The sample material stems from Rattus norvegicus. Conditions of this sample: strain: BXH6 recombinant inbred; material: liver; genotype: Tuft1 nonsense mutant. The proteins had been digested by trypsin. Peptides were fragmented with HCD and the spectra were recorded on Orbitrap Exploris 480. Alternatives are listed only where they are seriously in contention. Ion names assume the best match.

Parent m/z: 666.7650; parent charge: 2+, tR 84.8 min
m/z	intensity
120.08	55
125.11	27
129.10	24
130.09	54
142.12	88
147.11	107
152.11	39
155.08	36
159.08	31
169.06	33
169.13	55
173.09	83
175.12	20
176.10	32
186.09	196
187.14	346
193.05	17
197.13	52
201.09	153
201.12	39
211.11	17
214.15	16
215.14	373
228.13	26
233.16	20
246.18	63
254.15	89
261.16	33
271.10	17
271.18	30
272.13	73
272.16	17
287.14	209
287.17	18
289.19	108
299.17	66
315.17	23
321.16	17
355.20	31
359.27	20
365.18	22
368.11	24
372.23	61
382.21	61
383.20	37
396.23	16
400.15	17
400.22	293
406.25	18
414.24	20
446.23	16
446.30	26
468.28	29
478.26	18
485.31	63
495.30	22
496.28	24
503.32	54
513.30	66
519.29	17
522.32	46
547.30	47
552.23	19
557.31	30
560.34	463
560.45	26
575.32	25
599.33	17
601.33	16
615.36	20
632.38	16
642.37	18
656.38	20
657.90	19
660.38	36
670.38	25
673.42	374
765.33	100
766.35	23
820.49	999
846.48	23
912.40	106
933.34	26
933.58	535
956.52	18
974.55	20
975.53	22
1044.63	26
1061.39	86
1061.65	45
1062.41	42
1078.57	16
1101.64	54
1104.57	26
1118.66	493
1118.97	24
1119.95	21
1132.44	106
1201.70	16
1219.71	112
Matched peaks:
175.12: y1
552.23: y4
765.33: y6
912.40: y7
1061.39: y8
1132.44: y9
201.09: b2
272.13: b3
287.14: y2-17
173.09: a2
120.08: immonium F
Best match: AEAC(mmts)FVNC(mmts)VER - 0.90
Modifications: methylthio (MMTS) blocking on C4 and methylthio (MMTS) blocking on C8
Monoisotopic mass: 1331.5131 Da
Intensity explained: 13%
Apparently also in the isolation window: LTGQIFLGGSIVK/2 at m/z 666.90, with y1 147.11, b2 215.14, y2 246.18, y3 359.27, b4 400.22, b5 513.30, y6 560.34, y7 673.42, y8 820.49, y9 933.58, y11 1118.66, y12 1219.71